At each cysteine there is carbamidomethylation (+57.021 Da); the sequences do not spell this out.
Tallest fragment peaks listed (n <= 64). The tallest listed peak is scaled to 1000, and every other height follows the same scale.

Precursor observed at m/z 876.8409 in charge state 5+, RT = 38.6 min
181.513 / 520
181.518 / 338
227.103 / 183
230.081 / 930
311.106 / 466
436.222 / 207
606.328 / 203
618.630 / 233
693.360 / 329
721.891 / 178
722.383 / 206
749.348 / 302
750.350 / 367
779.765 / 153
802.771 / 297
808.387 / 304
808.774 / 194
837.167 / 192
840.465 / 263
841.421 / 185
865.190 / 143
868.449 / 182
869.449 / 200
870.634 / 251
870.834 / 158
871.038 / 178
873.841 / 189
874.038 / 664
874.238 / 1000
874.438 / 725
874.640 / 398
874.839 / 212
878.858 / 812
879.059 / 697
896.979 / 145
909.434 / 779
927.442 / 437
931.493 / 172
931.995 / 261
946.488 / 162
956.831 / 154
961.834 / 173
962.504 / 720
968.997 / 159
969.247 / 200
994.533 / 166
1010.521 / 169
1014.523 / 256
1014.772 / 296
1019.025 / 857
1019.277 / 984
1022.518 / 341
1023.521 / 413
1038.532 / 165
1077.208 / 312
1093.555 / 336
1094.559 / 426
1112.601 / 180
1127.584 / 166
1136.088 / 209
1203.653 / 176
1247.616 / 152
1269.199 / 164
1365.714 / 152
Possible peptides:
1. YM(+15.99)SLTDKSVLDNNPELYIHLQPNKADGTLAITDSGIGMTK | 60%
2. something unlisted | 40%
Measured neutral mass: 4379.168 Da
Fragment assignments:
181.513 / 520 [?]
181.518 / 338 [?]
227.103 / 183 [?]
230.081 / 930 [?]
311.106 / 466 [b2]
436.222 / 207 [y4]
606.328 / 203 [y6]
618.630 / 233 [?]
693.360 / 329 [y7]
721.891 / 178 [?]
722.383 / 206 [?]
749.348 / 302 [b13²⁺]
750.350 / 367 [?]
779.765 / 153 [?]
802.771 / 297 [?]
808.387 / 304 [y8]
808.774 / 194 [?]
837.167 / 192 [?]
840.465 / 263 [?]
841.421 / 185 [?]
865.190 / 143 [?]
868.449 / 182 [?]
869.449 / 200 [?]
870.634 / 251 [?]
870.834 / 158 [?]
871.038 / 178 [?]
873.841 / 189 [?]
874.038 / 664 [?]
874.238 / 1000 [?]
874.438 / 725 [?]
874.640 / 398 [?]
874.839 / 212 [?]
878.858 / 812 [?]
879.059 / 697 [?]
896.979 / 145 [?]
909.434 / 779 [y9]
927.442 / 437 [?]
931.493 / 172 [?]
931.995 / 261 [?]
946.488 / 162 [?]
956.831 / 154 [?]
961.834 / 173 [y27³⁺]
962.504 / 720 [?]
968.997 / 159 [?]
969.247 / 200 [?]
994.533 / 166 [?]
1010.521 / 169 [?]
1014.523 / 256 [?]
1014.772 / 296 [?]
1019.025 / 857 [?]
1019.277 / 984 [?]
1022.518 / 341 [y10]
1023.521 / 413 [y10 M+1]
1038.532 / 165 [?]
1077.208 / 312 [?]
1093.555 / 336 [y11]
1094.559 / 426 [y11 M+1]
1112.601 / 180 [?]
1127.584 / 166 [?]
1136.088 / 209 [?]
1203.653 / 176 [?]
1247.616 / 152 [?]
1269.199 / 164 [?]
1365.714 / 152 [?]

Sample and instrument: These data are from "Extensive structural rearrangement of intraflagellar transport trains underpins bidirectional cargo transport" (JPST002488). The sample was taken from Chlamydomonas reinhardtii. Conditions of this sample: strain: CC-4422 (dhc1b-3, mt+); genotype: dhc1b-3 temperature-sensitive dynein-2 heavy chain mutant; material: cilia; treatment: 34 °C for 10 hours, in situ DSSO cross-linking; medium: Tris-acetate-phosphate (TAP); extract: DSSO cross-linked peptides, size exclusion chromatography fraction; fraction: SEC B2. Proteolysis: trypsin. The measurements were made on Orbitrap Eclipse.